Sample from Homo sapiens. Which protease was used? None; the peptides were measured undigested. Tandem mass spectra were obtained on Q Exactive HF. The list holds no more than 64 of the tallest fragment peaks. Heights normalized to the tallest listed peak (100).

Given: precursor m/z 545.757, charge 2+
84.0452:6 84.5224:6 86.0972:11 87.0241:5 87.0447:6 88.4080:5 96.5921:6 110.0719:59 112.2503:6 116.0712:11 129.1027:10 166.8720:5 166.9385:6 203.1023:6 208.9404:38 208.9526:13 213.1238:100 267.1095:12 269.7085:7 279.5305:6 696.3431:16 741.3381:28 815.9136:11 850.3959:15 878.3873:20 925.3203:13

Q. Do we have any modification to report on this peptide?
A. None.

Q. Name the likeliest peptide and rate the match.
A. HEQQFAHPP
Posterior probability: 0.99
Could also be: none

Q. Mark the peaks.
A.
imm. E-18	84.0452
imm. H	110.0719
y1	116.0712
y2	213.1238
b2	267.1095
y6	696.3431
b6	741.3381
a7	850.3959
b7	878.3873

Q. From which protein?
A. Suppressor of SWI4 1 homolog (PPAN, Q9NQ55), residues 131 to 139.

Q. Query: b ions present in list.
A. b2, b6 and b7.

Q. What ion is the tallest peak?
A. The peak at m/z 213.1238 is assigned to y2, which represents the last 2 residues (PP), charge 1+.